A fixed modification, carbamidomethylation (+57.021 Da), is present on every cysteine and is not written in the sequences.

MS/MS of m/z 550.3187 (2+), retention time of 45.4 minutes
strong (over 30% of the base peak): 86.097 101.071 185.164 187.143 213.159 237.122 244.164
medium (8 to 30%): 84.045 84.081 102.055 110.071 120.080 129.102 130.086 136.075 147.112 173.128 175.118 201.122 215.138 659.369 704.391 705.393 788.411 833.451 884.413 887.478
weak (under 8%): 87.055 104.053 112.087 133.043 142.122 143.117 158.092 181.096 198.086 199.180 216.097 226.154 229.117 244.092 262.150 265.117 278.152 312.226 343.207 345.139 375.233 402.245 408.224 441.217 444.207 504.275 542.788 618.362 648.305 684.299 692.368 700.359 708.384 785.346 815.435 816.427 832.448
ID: VIVESASGIPK (prob. 90%)
Formula: C49H86N12O16
Calculated monoisotopic mass: 1098.6285 Da
Precursor error: -5.1 ppm
Intensity explained: 43%
Species: Sparus aurata
Measured neutral mass: 1098.623 Da
Stretches of unproven order: V1-I2, S5-I9
Annotation:
immonium E-H2O	84.045
immonium K-NH3	84.081
immonium L/I	86.097
immonium E	102.055
y1-H2O	129.102
y1-NH3	130.086
y1	147.112
a2	185.164
ASG-H2O internal	198.086
b2	213.159
ASG internal	216.097
y2-H2O	226.154
y2	244.164
b3	312.226
y7	659.369
y8	788.411
y9	887.478

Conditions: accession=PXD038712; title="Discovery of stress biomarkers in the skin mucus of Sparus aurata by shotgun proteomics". The sample was sourced from Sparus aurata. Sample conditions: material: skin mucus; treatment: hypoxia. Digest: trypsin. These spectra were measured on Q Exactive.